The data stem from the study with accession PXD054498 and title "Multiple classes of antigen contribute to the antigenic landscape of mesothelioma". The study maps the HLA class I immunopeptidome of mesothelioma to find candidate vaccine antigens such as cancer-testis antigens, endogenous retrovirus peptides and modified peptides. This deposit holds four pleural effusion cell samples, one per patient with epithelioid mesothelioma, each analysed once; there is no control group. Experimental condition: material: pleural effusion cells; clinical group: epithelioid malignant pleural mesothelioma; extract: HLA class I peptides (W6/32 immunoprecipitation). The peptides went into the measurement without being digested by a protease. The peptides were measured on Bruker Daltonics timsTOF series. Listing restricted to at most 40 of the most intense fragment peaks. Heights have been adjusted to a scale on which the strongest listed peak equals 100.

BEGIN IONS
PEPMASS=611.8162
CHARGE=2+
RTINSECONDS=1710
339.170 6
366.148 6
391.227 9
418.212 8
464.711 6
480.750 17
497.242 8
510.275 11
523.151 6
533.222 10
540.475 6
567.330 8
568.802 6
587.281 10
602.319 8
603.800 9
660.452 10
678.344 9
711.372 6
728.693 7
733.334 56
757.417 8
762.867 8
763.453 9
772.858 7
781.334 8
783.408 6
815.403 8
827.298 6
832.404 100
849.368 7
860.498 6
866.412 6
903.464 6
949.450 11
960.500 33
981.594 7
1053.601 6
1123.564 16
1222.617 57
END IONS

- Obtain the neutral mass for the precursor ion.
  Taking the proton mass 1.00728 off the m/z and then multiplying by 2 gives 1221.618 Da.

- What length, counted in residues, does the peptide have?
  Length: 9 residues.

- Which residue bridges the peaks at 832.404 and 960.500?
  They sit 128.096 apart, and that matches lysine (K) (residue mass 128.095).

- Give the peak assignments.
  y3+ +GRW at 418.212 | y5+ +WE at 733.334 | y6+ +V at 832.404 | y7+ +K at 960.500 | y7++ at 480.750 | y8+ +Y at 1123.564 | b3+ +VYK at 391.227 | p+ at 1222.617

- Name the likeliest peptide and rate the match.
  VYKVWEGRW (near certain, 99%)

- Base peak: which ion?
  The peak at m/z 832.404 is the ion y6+, which here means the last 6 residues (VWEGRW), charge 1+.

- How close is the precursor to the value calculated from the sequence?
  Calculated m/z: 611.8220; error: -9.5 ppm.

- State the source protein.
  Adiponectin receptor protein 1 (ADIPOR1, Q96A54), residues 84 to 92.